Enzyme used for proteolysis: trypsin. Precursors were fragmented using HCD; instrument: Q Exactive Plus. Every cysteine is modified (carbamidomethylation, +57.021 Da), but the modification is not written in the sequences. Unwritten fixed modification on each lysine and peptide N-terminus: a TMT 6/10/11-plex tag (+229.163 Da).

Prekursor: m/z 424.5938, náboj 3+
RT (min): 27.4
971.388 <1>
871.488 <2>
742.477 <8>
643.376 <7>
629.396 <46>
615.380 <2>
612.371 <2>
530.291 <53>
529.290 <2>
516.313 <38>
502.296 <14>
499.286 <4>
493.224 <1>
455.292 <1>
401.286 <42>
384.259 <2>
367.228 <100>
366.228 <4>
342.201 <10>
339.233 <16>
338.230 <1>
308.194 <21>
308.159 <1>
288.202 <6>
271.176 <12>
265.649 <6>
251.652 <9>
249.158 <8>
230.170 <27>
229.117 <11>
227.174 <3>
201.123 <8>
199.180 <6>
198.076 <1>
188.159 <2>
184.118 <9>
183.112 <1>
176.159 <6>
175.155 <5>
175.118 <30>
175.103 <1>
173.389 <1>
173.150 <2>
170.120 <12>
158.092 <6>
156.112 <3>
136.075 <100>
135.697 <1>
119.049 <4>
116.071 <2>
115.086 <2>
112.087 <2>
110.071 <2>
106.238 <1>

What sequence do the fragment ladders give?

Precursor record: m/z 424.5938 | charge 3+ | neutral mass 1270.760 Da.

y ions in order from the C-terminus, measured from water plus a proton (19.018):
y1 175.118: +156.100 = R
y2 288.202: +113.084 = L/I
y3 401.286: +113.084 = L/I
y4 516.313: +115.027 = D
y5 629.396: +113.083 = L/I
y6 742.477: +113.081 = L/I
Delta (MH+ - last y): 529.29 = a gap (could be H + Y, or N + W, after taking off the terminal +229.16, in either order)

The b ladder begins at 1.007 (a proton) and is read from the N-terminus:
b1 367.228: +366.221 = H with the terminal +229.16
b2 530.291: +163.063 = Y
b3 643.376: +113.085 = L/I
b5 871.488: +228.112 = a gap (could be D + L/I, or E + V, or M + P, in either order)
The gap from the last b ion to the whole peptide (MH+, less water) is 382.27, which corresponds to unidentified residues

Spectrum assigned to HYILDLLR (calc. 1270.760 Da). The masses do not tell L from I, so that choice is not read from the ladders.

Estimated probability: 0.99
Peaks accounted for:
367.228	b1
136.075	imm. Y
530.291	b2
629.396	y5
401.286	y3
516.313	y4
175.118	y1
230.170	tag ion
339.233	a1
502.296	a2
271.176	y2-NH3
229.117	int. LD
342.201	int. ILD
184.118	b1^2
742.477	y6
201.123	int. LD-CO
643.376	b3
288.202	y2
265.649	b2^2
158.092	y1-NH3
199.180	int. IL-CO
499.286	y4-NH3
227.174	int. IL
384.259	y3-NH3
615.380	a3
110.071	imm. H
871.488	b5
112.087	imm. R-NH3
612.371	y5-NH3